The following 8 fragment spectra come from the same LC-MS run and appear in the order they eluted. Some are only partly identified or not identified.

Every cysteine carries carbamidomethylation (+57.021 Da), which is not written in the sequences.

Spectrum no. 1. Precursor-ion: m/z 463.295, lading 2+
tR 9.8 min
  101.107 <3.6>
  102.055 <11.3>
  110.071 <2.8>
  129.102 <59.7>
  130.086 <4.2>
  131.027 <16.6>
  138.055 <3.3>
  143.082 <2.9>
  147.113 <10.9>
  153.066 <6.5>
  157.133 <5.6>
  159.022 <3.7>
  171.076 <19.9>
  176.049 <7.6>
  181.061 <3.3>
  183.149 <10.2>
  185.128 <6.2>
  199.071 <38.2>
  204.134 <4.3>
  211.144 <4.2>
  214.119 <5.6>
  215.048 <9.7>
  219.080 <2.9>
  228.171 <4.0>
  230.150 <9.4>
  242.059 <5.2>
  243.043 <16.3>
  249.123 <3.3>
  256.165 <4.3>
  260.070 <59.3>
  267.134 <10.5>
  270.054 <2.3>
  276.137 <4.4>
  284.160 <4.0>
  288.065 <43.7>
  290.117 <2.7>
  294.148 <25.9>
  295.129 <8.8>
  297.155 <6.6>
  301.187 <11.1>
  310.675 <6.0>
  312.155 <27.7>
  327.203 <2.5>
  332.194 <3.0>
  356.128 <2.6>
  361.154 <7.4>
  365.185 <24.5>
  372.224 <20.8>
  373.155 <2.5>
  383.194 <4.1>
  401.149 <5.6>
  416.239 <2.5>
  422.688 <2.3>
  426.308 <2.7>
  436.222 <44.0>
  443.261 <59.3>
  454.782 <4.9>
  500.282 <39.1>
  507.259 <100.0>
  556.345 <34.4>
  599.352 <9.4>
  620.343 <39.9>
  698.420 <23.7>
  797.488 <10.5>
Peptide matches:
#1 KVVVPAQGK	90%
Molecular formula: C42H76N12O11 | Neutral mass: 924.575 Da | Order not fixed by the main ion series: P5-A6
Interpreted peaks:
  101.107 <3.6> a1
  102.055 <11.3> ?
  110.071 <2.8> ?
  129.102 <59.7> y1-H2O
  130.086 <4.2> y1-NH3
  131.027 <16.6> ?
  138.055 <3.3> ?
  143.082 <2.9> ?
  147.113 <10.9> y1
  153.066 <6.5> ?
  157.133 <5.6> ?
  159.022 <3.7> ?
  171.076 <19.9> ?
  176.049 <7.6> ?
  181.061 <3.3> ?
  183.149 <10.2> ?
  185.128 <6.2> ?
  199.071 <38.2> ?
  204.134 <4.3> y2
  211.144 <4.2> b2-NH3
  214.119 <5.6> ?
  215.048 <9.7> ?
  219.080 <2.9> ?
  228.171 <4.0> b2
  230.150 <9.4> ?
  242.059 <5.2> ?
  243.043 <16.3> ?
  249.123 <3.3> ?
  256.165 <4.3> ?
  260.070 <59.3> ?
  267.134 <10.5> ?
  270.054 <2.3> ?
  276.137 <4.4> ?
  284.160 <4.0> ?
  288.065 <43.7> ?
  290.117 <2.7> ?
  294.148 <25.9> ?
  295.129 <8.8> ?
  297.155 <6.6> ?
  301.187 <11.1> ?
  310.675 <6.0> ?
  312.155 <27.7> ?
  327.203 <2.5> ?
  332.194 <3.0> y3
  356.128 <2.6> ?
  361.154 <7.4> ?
  365.185 <24.5> ?
  372.224 <20.8> ?
  373.155 <2.5> ?
  383.194 <4.1> ?
  401.149 <5.6> ?
  416.239 <2.5> ?
  422.688 <2.3> ?
  426.308 <2.7> b4
  436.222 <44.0> ?
  443.261 <59.3> ?
  454.782 <4.9> p-NH3++
  500.282 <39.1> y5
  507.259 <100.0> ?
  556.345 <34.4> ?
  599.352 <9.4> y6
  620.343 <39.9> ?
  698.420 <23.7> y7
  797.488 <10.5> y8

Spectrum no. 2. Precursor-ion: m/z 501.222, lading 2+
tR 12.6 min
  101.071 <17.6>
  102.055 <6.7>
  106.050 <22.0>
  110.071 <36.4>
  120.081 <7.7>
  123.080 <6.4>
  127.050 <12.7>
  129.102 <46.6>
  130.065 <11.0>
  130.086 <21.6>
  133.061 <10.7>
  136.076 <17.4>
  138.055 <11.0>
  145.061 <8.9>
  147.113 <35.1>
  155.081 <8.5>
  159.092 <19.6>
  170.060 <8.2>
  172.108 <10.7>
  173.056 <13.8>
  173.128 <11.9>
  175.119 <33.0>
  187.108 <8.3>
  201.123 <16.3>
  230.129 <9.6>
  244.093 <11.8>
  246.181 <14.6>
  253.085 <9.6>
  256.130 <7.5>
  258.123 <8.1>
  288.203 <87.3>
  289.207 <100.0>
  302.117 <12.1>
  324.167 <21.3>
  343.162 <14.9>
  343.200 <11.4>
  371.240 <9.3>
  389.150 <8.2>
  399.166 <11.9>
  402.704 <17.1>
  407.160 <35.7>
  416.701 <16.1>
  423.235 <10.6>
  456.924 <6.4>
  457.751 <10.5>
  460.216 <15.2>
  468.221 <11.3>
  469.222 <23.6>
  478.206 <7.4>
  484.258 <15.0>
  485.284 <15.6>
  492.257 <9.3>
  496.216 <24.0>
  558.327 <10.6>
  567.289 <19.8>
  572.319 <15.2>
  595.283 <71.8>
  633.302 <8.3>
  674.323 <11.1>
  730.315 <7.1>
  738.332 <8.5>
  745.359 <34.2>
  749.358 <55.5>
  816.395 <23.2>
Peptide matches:
#1 GDVSHVPGM(+15.99)S	99%
Molecular formula: C40H64N12O16S | Neutral mass: 1000.429 Da | Order not fixed by the main ion series: G1-D2, S4-H5, P7-G8
Interpreted peaks:
  101.071 <17.6> ?
  102.055 <6.7> ?
  106.050 <22.0> y1
  110.071 <36.4> H immonium
  120.081 <7.7> ?
  123.080 <6.4> ?
  127.050 <12.7> ?
  129.102 <46.6> ?
  130.065 <11.0> ?
  130.086 <21.6> ?
  133.061 <10.7> ?
  136.076 <17.4> ?
  138.055 <11.0> ?
  145.061 <8.9> a2
  147.113 <35.1> ?
  155.081 <8.5> ?
  159.092 <19.6> ?
  170.060 <8.2> ?
  172.108 <10.7> ?
  173.056 <13.8> b2
  173.128 <11.9> ?
  175.119 <33.0> ?
  187.108 <8.3> ?
  201.123 <16.3> ?
  230.129 <9.6> ?
  244.093 <11.8> ?
  246.181 <14.6> ?
  253.085 <9.6> y2
  256.130 <7.5> ?
  258.123 <8.1> ?
  288.203 <87.3> ?
  289.207 <100.0> ?
  302.117 <12.1> PGM(+15.99) internal
  324.167 <21.3> VSH internal
  343.162 <14.9> y4-CH4SO
  343.200 <11.4> ?
  371.240 <9.3> ?
  389.150 <8.2> y4-H2O
  399.166 <11.9> ?
  402.704 <17.1> ?
  407.160 <35.7> y4
  416.701 <16.1> ?
  423.235 <10.6> VSHV internal
  456.924 <6.4> ?
  457.751 <10.5> ?
  460.216 <15.2> ?
  468.221 <11.3> a5
  469.222 <23.6> p-CH4SO++
  478.206 <7.4> b5-H2O
  484.258 <15.0> ?
  485.284 <15.6> ?
  492.257 <9.3> ?
  496.216 <24.0> b5
  558.327 <10.6> ?
  567.289 <19.8> a6
  572.319 <15.2> ?
  595.283 <71.8> b6
  633.302 <8.3> ?
  674.323 <11.1> b7-H2O
  730.315 <7.1> y7
  738.332 <8.5> ?
  745.359 <34.2> ?
  749.358 <55.5> b8
  816.395 <23.2> ?

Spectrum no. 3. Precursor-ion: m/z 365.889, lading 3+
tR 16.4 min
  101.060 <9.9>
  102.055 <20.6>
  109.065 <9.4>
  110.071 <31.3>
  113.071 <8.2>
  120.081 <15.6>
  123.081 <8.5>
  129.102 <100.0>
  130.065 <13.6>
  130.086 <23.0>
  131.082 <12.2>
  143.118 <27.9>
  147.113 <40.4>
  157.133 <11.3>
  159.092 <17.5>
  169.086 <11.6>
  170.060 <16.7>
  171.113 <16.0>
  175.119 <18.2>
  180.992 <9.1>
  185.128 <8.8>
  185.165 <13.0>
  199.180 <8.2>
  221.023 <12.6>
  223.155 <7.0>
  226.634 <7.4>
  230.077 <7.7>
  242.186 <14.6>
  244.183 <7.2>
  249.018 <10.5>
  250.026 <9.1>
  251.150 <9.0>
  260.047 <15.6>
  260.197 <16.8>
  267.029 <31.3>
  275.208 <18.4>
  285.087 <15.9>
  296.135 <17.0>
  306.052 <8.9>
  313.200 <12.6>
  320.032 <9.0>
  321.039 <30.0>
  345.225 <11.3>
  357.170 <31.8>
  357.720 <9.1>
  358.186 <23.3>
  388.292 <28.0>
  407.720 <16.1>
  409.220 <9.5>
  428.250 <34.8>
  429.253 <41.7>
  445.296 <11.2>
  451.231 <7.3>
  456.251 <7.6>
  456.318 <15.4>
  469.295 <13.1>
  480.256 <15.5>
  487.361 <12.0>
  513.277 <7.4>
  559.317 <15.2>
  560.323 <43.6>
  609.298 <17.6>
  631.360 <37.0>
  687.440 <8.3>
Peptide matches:
#1 GTHIAEVLKK	99%
Molecular formula: C49H86N14O14 | Neutral mass: 1094.645 Da | Order not fixed by the main ion series: G1-T2
Interpreted peaks:
  101.060 <9.9> ?
  102.055 <20.6> E immonium
  109.065 <9.4> ?
  110.071 <31.3> H immonium
  113.071 <8.2> ?
  120.081 <15.6> ?
  123.081 <8.5> ?
  129.102 <100.0> y1-H2O
  130.065 <13.6> ?
  130.086 <23.0> y1-NH3
  131.082 <12.2> a2
  143.118 <27.9> ?
  147.113 <40.4> y1
  157.133 <11.3> ?
  159.092 <17.5> ?
  169.086 <11.6> ?
  170.060 <16.7> ?
  171.113 <16.0> ?
  175.119 <18.2> ?
  180.992 <9.1> ?
  185.128 <8.8> ?
  185.165 <13.0> ?
  199.180 <8.2> ?
  221.023 <12.6> ?
  223.155 <7.0> ?
  226.634 <7.4> ?
  230.077 <7.7> ?
  242.186 <14.6> ?
  244.183 <7.2> y4++
  249.018 <10.5> ?
  250.026 <9.1> ?
  251.150 <9.0> ?
  260.047 <15.6> ?
  260.197 <16.8> ?
  267.029 <31.3> ?
  275.208 <18.4> y2
  285.087 <15.9> ?
  296.135 <17.0> b3
  306.052 <8.9> ?
  313.200 <12.6> y8+++
  320.032 <9.0> ?
  321.039 <30.0> ?
  345.225 <11.3> ?
  357.170 <31.8> ?
  357.720 <9.1> ?
  358.186 <23.3> ?
  388.292 <28.0> y3
  407.720 <16.1> ?
  409.220 <9.5> b4
  428.250 <34.8> ?
  429.253 <41.7> ?
  445.296 <11.2> ?
  451.231 <7.3> HIAE internal
  456.251 <7.6> ?
  456.318 <15.4> ?
  469.295 <13.1> y8++
  480.256 <15.5> b5
  487.361 <12.0> y4
  513.277 <7.4> ?
  559.317 <15.2> ?
  560.323 <43.6> ?
  609.298 <17.6> b6
  631.360 <37.0> ?
  687.440 <8.3> y6

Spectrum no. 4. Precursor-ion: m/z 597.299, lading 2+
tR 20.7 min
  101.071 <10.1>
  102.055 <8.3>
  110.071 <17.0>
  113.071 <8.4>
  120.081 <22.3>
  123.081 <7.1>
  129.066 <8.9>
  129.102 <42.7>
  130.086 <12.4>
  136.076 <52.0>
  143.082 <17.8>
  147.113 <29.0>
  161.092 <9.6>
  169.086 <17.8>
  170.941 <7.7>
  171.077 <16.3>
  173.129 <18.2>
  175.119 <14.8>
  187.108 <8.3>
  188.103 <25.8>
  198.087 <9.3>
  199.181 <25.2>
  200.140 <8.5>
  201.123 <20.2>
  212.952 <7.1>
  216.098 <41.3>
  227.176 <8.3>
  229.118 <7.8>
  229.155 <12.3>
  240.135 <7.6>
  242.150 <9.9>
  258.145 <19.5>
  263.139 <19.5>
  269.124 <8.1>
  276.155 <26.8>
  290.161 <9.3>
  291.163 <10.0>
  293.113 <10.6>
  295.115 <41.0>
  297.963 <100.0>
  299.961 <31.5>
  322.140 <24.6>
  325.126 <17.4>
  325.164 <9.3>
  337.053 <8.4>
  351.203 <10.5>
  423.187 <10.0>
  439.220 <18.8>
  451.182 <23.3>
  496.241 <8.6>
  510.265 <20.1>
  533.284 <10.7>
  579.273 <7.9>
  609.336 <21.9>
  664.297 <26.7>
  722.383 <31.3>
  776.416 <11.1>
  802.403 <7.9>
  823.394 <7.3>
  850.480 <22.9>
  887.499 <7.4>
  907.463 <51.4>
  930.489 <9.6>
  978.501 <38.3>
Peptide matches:
#1 NTAGQGSNLGFK	90%
Molecular formula: C50H80N16O18 | Neutral mass: 1192.583 Da | Order not fixed by the main ion series: N1-T2, G4-Q5, G6-L9, G10-F11
Interpreted peaks:
  101.071 <10.1> Q immonium
  102.055 <8.3> ?
  110.071 <17.0> ?
  113.071 <8.4> ?
  120.081 <22.3> F immonium
  123.081 <7.1> ?
  129.066 <8.9> ?
  129.102 <42.7> y1-H2O
  130.086 <12.4> y1-NH3
  136.076 <52.0> ?
  143.082 <17.8> ?
  147.113 <29.0> y1
  161.092 <9.6> ?
  169.086 <17.8> ?
  170.941 <7.7> ?
  171.077 <16.3> ?
  173.129 <18.2> ?
  175.119 <14.8> ?
  187.108 <8.3> ?
  188.103 <25.8> a2
  198.087 <9.3> b2-H2O
  199.181 <25.2> ?
  200.140 <8.5> ?
  201.123 <20.2> ?
  212.952 <7.1> ?
  216.098 <41.3> b2
  227.176 <8.3> ?
  229.118 <7.8> ?
  229.155 <12.3> ?
  240.135 <7.6> ?
  242.150 <9.9> ?
  258.145 <19.5> ?
  263.139 <19.5> ?
  269.124 <8.1> b3-H2O
  276.155 <26.8> ?
  290.161 <9.3> ?
  291.163 <10.0> ?
  293.113 <10.6> ?
  295.115 <41.0> ?
  297.963 <100.0> ?
  299.961 <31.5> ?
  322.140 <24.6> ?
  325.126 <17.4> ?
  325.164 <9.3> ?
  337.053 <8.4> ?
  351.203 <10.5> y3
  423.187 <10.0> ?
  439.220 <18.8> ?
  451.182 <23.3> ?
  496.241 <8.6> ?
  510.265 <20.1> ?
  533.284 <10.7> ?
  579.273 <7.9> ?
  609.336 <21.9> ?
  664.297 <26.7> ?
  722.383 <31.3> y7
  776.416 <11.1> ?
  802.403 <7.9> ?
  823.394 <7.3> ?
  850.480 <22.9> ?
  887.499 <7.4> ?
  907.463 <51.4> y9
  930.489 <9.6> ?
  978.501 <38.3> y10

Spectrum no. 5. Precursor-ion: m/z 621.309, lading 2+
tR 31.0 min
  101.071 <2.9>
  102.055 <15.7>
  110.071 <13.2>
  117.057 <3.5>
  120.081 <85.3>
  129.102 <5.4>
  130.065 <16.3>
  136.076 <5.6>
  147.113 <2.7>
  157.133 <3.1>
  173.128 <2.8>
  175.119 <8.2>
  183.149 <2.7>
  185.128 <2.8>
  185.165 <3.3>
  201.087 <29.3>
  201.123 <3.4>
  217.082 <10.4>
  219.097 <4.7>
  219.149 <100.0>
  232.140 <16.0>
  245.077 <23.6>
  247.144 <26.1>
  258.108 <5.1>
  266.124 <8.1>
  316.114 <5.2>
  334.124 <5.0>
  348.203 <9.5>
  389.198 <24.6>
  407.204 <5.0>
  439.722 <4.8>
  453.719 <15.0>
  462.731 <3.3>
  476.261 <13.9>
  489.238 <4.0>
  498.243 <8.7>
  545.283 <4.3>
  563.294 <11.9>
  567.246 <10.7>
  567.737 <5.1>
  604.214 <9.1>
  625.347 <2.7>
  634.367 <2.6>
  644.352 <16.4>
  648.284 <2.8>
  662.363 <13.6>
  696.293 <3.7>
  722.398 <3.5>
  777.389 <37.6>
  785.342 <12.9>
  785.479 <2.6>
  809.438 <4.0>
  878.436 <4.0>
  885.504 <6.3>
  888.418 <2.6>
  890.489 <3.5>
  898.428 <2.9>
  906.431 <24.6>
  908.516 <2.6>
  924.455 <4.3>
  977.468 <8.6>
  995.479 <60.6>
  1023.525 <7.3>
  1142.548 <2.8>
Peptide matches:
#1 VFPIHQSVDEA	99%
Molecular formula: C56H84N14O18 | Protein match: Anti-sigma factor antagonist (rsbV, A0A2A2UE61) | Neutral mass: 1240.603 Da | Order not fixed by the main ion series: E10-A11
Interpreted peaks:
  101.071 <2.9> Q immonium
  102.055 <15.7> E immonium
  110.071 <13.2> H immonium
  117.057 <3.5> ?
  120.081 <85.3> F immonium
  129.102 <5.4> ?
  130.065 <16.3> ?
  136.076 <5.6> ?
  147.113 <2.7> ?
  157.133 <3.1> ?
  173.128 <2.8> ?
  175.119 <8.2> ?
  183.149 <2.7> ?
  185.128 <2.8> ?
  185.165 <3.3> ?
  201.087 <29.3> y2-H2O
  201.123 <3.4> ?
  217.082 <10.4> DE-CO internal
  219.097 <4.7> y2
  219.149 <100.0> a2
  232.140 <16.0> ?
  245.077 <23.6> DE internal
  247.144 <26.1> b2
  258.108 <5.1> ?
  266.124 <8.1> HQ internal
  316.114 <5.2> y3-H2O
  334.124 <5.0> y3
  348.203 <9.5> PIH internal
  389.198 <24.6> ?
  407.204 <5.0> ?
  439.722 <4.8> ?
  453.719 <15.0> ?
  462.731 <3.3> ?
  476.261 <13.9> PIHQ internal
  489.238 <4.0> y9-H2O++
  498.243 <8.7> y9++
  545.283 <4.3> ?
  563.294 <11.9> PIHQS internal
  567.246 <10.7> ?
  567.737 <5.1> ?
  604.214 <9.1> ?
  625.347 <2.7> ?
  634.367 <2.6> ?
  644.352 <16.4> ?
  648.284 <2.8> y6
  662.363 <13.6> PIHQSV internal
  696.293 <3.7> ?
  722.398 <3.5> b6
  777.389 <37.6> ?
  785.342 <12.9> y7
  785.479 <2.6> ?
  809.438 <4.0> b7
  878.436 <4.0> ?
  885.504 <6.3> ?
  888.418 <2.6> ?
  890.489 <3.5> b8-H2O
  898.428 <2.9> y8
  906.431 <24.6> ?
  908.516 <2.6> ?
  924.455 <4.3> ?
  977.468 <8.6> y9-H2O
  995.479 <60.6> y9
  1023.525 <7.3> b9
  1142.548 <2.8> y10

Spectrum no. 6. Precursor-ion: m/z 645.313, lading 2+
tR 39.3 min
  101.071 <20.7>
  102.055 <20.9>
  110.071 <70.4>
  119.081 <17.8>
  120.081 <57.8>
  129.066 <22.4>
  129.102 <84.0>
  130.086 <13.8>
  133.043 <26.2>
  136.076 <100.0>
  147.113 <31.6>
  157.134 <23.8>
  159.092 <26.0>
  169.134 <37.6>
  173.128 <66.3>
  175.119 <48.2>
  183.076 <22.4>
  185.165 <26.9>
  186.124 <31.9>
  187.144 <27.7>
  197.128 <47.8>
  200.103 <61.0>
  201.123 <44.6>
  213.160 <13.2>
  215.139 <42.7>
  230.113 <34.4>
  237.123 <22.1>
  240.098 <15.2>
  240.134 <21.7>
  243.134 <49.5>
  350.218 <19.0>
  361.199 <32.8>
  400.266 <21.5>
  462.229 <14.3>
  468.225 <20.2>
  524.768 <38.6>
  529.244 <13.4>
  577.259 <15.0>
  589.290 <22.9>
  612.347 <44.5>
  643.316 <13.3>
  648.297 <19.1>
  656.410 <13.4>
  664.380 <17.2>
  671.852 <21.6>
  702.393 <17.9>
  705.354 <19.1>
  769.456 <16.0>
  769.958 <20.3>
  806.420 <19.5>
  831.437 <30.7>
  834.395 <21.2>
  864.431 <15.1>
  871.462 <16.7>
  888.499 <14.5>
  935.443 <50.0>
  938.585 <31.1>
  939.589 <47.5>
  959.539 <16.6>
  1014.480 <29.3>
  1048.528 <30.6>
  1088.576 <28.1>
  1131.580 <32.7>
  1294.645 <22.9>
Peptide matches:
#1 (+26.02)-IGANM(+15.99)IWDAEK	35%
#2 none of these	65%
Neutral mass: 1288.611 Da
Interpreted peaks:
  101.071 <20.7> ?
  102.055 <20.9> E immonium
  110.071 <70.4> ?
  119.081 <17.8> ?
  120.081 <57.8> ?
  129.066 <22.4> ?
  129.102 <84.0> y1-H2O
  130.086 <13.8> y1-NH3
  133.043 <26.2> ?
  136.076 <100.0> ?
  147.113 <31.6> y1
  157.134 <23.8> ?
  159.092 <26.0> W immonium
  169.134 <37.6> a2
  173.128 <66.3> ?
  175.119 <48.2> ?
  183.076 <22.4> ?
  185.165 <26.9> ?
  186.124 <31.9> ?
  187.144 <27.7> ?
  197.128 <47.8> b2
  200.103 <61.0> ?
  201.123 <44.6> ?
  213.160 <13.2> ?
  215.139 <42.7> ?
  230.113 <34.4> ?
  237.123 <22.1> ?
  240.098 <15.2> ?
  240.134 <21.7> ?
  243.134 <49.5> ?
  350.218 <19.0> ?
  361.199 <32.8> ?
  400.266 <21.5> ?
  462.229 <14.3> ?
  468.225 <20.2> ?
  524.768 <38.6> ?
  529.244 <13.4> b5
  577.259 <15.0> ?
  589.290 <22.9> ?
  612.347 <44.5> ?
  643.316 <13.3> ?
  648.297 <19.1> y5
  656.410 <13.4> ?
  664.380 <17.2> ?
  671.852 <21.6> ?
  702.393 <17.9> ?
  705.354 <19.1> ?
  769.456 <16.0> ?
  769.958 <20.3> ?
  806.420 <19.5> ?
  831.437 <30.7> ?
  834.395 <21.2> ?
  864.431 <15.1> ?
  871.462 <16.7> ?
  888.499 <14.5> ?
  935.443 <50.0> ?
  938.585 <31.1> ?
  939.589 <47.5> ?
  959.539 <16.6> ?
  1014.480 <29.3> b9
  1048.528 <30.6> ?
  1088.576 <28.1> ?
  1131.580 <32.7> ?
  1294.645 <22.9> ?

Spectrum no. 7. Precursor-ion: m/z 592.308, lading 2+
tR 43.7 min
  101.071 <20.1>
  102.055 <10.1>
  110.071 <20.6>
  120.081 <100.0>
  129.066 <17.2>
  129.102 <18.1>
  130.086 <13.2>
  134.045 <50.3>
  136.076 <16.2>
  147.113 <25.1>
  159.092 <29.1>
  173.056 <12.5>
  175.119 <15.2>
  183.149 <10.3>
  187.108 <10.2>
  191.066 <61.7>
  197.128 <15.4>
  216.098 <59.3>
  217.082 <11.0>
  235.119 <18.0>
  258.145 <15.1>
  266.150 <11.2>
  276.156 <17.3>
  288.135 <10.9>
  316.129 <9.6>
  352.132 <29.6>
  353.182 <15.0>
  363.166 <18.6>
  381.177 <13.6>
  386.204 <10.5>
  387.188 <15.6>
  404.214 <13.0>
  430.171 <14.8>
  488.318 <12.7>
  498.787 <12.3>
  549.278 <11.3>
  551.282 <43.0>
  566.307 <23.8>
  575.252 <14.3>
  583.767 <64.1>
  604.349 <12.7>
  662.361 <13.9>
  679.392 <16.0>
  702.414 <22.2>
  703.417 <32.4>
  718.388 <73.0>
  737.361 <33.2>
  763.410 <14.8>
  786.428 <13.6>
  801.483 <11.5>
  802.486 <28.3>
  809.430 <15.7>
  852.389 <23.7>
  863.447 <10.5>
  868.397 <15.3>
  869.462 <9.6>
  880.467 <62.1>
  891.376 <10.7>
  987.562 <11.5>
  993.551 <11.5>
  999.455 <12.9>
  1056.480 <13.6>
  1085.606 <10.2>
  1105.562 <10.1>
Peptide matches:
#1 TNVPHIFAIGD	99%
Molecular formula: C54H82N14O16 | Neutral mass: 1182.601 Da | Order not fixed by the main ion series: T1-N2, V3-H5
Interpreted peaks:
  101.071 <20.1> ?
  102.055 <10.1> ?
  110.071 <20.6> H immonium
  120.081 <100.0> F immonium
  129.066 <17.2> ?
  129.102 <18.1> ?
  130.086 <13.2> ?
  134.045 <50.3> y1
  136.076 <16.2> ?
  147.113 <25.1> ?
  159.092 <29.1> ?
  173.056 <12.5> y2-H2O
  175.119 <15.2> ?
  183.149 <10.3> ?
  187.108 <10.2> ?
  191.066 <61.7> y2
  197.128 <15.4> ?
  216.098 <59.3> b2
  217.082 <11.0> ?
  235.119 <18.0> ?
  258.145 <15.1> ?
  266.150 <11.2> ?
  276.156 <17.3> ?
  288.135 <10.9> ?
  316.129 <9.6> ?
  352.132 <29.6> ?
  353.182 <15.0> ?
  363.166 <18.6> ?
  381.177 <13.6> ?
  386.204 <10.5> ?
  387.188 <15.6> ?
  404.214 <13.0> ?
  430.171 <14.8> ?
  488.318 <12.7> ?
  498.787 <12.3> ?
  549.278 <11.3> b5
  551.282 <43.0> ?
  566.307 <23.8> PHIFA internal
  575.252 <14.3> ?
  583.767 <64.1> ?
  604.349 <12.7> ?
  662.361 <13.9> b6
  679.392 <16.0> PHIFAI internal
  702.414 <22.2> ?
  703.417 <32.4> ?
  718.388 <73.0> ?
  737.361 <33.2> ?
  763.410 <14.8> ?
  786.428 <13.6> ?
  801.483 <11.5> ?
  802.486 <28.3> ?
  809.430 <15.7> b7
  852.389 <23.7> ?
  863.447 <10.5> b8-NH3
  868.397 <15.3> ?
  869.462 <9.6> ?
  880.467 <62.1> b8
  891.376 <10.7> ?
  987.562 <11.5> ?
  993.551 <11.5> b9
  999.455 <12.9> ?
  1056.480 <13.6> ?
  1085.606 <10.2> ?
  1105.562 <10.1> ?

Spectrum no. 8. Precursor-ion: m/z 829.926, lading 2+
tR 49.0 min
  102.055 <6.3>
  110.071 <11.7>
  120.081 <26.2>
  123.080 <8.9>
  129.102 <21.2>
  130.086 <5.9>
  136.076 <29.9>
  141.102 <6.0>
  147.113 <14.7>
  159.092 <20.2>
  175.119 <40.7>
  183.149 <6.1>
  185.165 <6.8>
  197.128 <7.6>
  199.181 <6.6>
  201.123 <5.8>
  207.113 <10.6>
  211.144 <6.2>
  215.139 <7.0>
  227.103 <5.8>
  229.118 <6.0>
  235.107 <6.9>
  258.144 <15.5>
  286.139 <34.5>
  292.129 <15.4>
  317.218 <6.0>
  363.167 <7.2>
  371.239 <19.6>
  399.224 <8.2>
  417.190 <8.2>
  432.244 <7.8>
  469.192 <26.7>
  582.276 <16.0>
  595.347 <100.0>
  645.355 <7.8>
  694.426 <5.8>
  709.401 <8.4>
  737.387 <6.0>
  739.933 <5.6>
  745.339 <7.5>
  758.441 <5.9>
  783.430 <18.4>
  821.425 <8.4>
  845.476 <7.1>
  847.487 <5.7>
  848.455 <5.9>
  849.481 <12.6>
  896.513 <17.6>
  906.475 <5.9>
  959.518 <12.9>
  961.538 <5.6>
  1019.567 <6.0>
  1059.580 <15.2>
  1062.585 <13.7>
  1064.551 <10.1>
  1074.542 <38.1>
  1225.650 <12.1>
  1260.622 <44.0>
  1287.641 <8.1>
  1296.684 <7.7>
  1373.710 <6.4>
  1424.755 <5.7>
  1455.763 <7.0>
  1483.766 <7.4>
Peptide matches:
#1 AYGAAYTLQEMLTVK	99%
Molecular formula: C75H119N17O23S | Neutral mass: 1657.837 Da | Order not fixed by the main ion series: A1-Y2, Q9-V14
Interpreted peaks:
  102.055 <6.3> E immonium
  110.071 <11.7> ?
  120.081 <26.2> ?
  123.080 <8.9> ?
  129.102 <21.2> y1-H2O
  130.086 <5.9> y1-NH3
  136.076 <29.9> Y immonium
  141.102 <6.0> ?
  147.113 <14.7> y1
  159.092 <20.2> ?
  175.119 <40.7> ?
  183.149 <6.1> ?
  185.165 <6.8> ?
  197.128 <7.6> ?
  199.181 <6.6> ?
  201.123 <5.8> ?
  207.113 <10.6> a2
  211.144 <6.2> ?
  215.139 <7.0> ?
  227.103 <5.8> ?
  229.118 <6.0> ?
  235.107 <6.9> b2
  258.144 <15.5> ?
  286.139 <34.5> ?
  292.129 <15.4> b3
  317.218 <6.0> ?
  363.167 <7.2> b4
  371.239 <19.6> ?
  399.224 <8.2> ?
  417.190 <8.2> ?
  432.244 <7.8> ?
  469.192 <26.7> ?
  582.276 <16.0> ?
  595.347 <100.0> ?
  645.355 <7.8> ?
  694.426 <5.8> ?
  709.401 <8.4> ?
  737.387 <6.0> ?
  739.933 <5.6> ?
  745.339 <7.5> ?
  758.441 <5.9> ?
  783.430 <18.4> ?
  821.425 <8.4> ?
  845.476 <7.1> ?
  847.487 <5.7> ?
  848.455 <5.9> y7
  849.481 <12.6> ?
  896.513 <17.6> ?
  906.475 <5.9> ?
  959.518 <12.9> ?
  961.538 <5.6> y8
  1019.567 <6.0> ?
  1059.580 <15.2> ?
  1062.585 <13.7> y9
  1064.551 <10.1> ?
  1074.542 <38.1> ?
  1225.650 <12.1> y10
  1260.622 <44.0> ?
  1287.641 <8.1> ?
  1296.684 <7.7> y11
  1373.710 <6.4> ?
  1424.755 <5.7> y13
  1455.763 <7.0> ?
  1483.766 <7.4> ?

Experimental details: The digest was prepared with trypsin. Mass spectrometer Orbitrap Exploris 480, fragmentation HCD.